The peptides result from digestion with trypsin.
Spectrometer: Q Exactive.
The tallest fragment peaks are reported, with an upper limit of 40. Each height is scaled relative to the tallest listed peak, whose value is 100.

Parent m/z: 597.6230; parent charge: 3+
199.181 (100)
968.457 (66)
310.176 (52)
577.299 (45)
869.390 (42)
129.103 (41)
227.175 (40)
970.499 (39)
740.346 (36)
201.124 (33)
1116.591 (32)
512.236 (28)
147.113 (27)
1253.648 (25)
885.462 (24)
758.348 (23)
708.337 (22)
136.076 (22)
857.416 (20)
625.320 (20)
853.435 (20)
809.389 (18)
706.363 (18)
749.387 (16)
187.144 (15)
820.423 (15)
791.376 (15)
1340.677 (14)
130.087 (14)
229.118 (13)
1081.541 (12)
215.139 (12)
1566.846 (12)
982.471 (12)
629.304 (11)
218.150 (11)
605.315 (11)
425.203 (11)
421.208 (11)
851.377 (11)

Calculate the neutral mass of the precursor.
Taking the proton mass 1.00728 off the m/z and then multiplying by 3 gives 1789.847 Da.

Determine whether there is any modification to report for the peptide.
No, none to report.

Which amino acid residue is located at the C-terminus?
Lysine, written K.

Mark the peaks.
y1 +K	147.11
y2 +Y	310.18
y3 +D	425.20
y4 +S	512.24
y5 +L	625.32
y6 +D	740.35
y7 +E	869.39
y8 +L	982.47
b3 +KYE	421.21
b5 +GV	577.30
b6 +M	708.34
b7 +T	809.39
y1-H2O	129.10
y1-NH3	130.09
y7-H2O	851.38
b7-H2O	791.38
Y immonium	136.08

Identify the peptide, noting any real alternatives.
KYEGVMTLEDLSDYK
P(correct): 0.99
Runners-up: n/a
Likely also present: LLDFTTDEIK (2+), giving b2 227.18, y5 605.32, y6 706.36, y7 853.44, y8 968.46, y9 1081.54